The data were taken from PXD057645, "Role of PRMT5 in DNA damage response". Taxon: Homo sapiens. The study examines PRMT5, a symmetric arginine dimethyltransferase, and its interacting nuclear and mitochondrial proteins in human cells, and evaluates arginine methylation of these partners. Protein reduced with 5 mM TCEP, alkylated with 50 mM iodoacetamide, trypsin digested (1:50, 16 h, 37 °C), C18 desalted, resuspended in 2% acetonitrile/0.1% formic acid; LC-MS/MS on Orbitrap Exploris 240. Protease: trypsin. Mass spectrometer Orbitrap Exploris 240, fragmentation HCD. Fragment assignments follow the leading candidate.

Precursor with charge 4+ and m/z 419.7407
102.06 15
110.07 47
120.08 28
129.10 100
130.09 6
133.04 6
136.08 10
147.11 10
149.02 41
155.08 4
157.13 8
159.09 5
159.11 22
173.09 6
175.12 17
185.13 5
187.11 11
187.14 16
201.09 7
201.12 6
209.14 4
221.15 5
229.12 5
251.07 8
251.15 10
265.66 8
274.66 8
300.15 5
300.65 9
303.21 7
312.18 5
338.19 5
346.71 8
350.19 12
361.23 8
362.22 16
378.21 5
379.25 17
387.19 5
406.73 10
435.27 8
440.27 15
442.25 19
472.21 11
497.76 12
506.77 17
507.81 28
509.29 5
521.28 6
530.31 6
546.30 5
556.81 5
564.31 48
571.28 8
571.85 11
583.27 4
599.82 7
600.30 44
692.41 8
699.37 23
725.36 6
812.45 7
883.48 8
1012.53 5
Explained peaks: 129.10 -> y1-18; 110.07 -> H immonium; 600.30 -> y4; 699.37 -> y5; 442.25 -> y7^2+; 506.77 -> y8^2+; 379.25 -> b3; 362.22 -> b3-17; 102.06 -> E immonium; 440.27 -> y3; 350.19 -> y5^2+; 497.76 -> y8-18^2+; 147.11 -> y1; 406.73 -> y6^2+; 300.65 -> y4^2+; 274.66 -> b5-17^2+; 361.23 -> b3-18; 883.48 -> y7; 812.45 -> y6; 303.21 -> y2; 599.82 -> y10^2+; 530.31 -> b10-17^2+; 130.09 -> y1-17; 133.04 -> C(cam) immonium; 300.15 -> internal VEA; 1012.53 -> y8; 387.19 -> internal SVEA; 583.27 -> y4-17
Top hit: KLHVSVEALVC[Carbamidomethyl]HRK
Reliability: near certain, 99%
Next best: none in contention
Molecular formula: C73H126N24O19S | Precursor mass error: -0.9 ppm | Protein: Sorting nexin-2 (SNX2, O60749) | Position in protein: 322-335 | Organism: Homo sapiens | Observed mass: 1674.934 Da